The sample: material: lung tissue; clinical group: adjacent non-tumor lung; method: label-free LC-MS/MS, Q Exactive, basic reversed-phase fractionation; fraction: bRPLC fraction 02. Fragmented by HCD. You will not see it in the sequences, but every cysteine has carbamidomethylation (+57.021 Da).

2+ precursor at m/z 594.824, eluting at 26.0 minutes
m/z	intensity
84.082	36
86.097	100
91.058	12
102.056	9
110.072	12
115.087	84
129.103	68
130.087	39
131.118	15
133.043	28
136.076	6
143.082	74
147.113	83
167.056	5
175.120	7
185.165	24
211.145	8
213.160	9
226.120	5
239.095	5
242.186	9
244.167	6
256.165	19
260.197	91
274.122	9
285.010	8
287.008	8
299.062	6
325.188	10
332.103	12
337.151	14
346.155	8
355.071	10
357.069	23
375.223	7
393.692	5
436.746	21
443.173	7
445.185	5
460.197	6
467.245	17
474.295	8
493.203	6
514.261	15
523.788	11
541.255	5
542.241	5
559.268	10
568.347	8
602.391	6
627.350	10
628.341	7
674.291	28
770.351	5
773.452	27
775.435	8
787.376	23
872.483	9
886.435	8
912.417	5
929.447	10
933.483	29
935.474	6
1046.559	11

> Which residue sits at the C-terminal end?
K = lysine.

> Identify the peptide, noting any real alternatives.
(carb)-VLCGNKVDIK (almost certain)

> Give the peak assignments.
147.113 → y1
260.197 → y2
375.223 → y3
474.295 → y4
602.391 → y5
773.452 → y7
933.483 → y8
467.245 → y8++
1046.559 → y9
523.788 → y9++
143.082 → b1
256.165 → b2
929.447 → b8
129.103 → y1-H2O
130.087 → y1-NH3
242.186 → y2-H2O
912.417 → b8-NH3
115.087 → a1
274.122 → internal LC
332.103 → internal CGN
445.185 → internal LCGN
460.197 → internal CGNK
84.082 → immonium K-NH3
86.097 → immonium L/I
133.043 → immonium C(cam)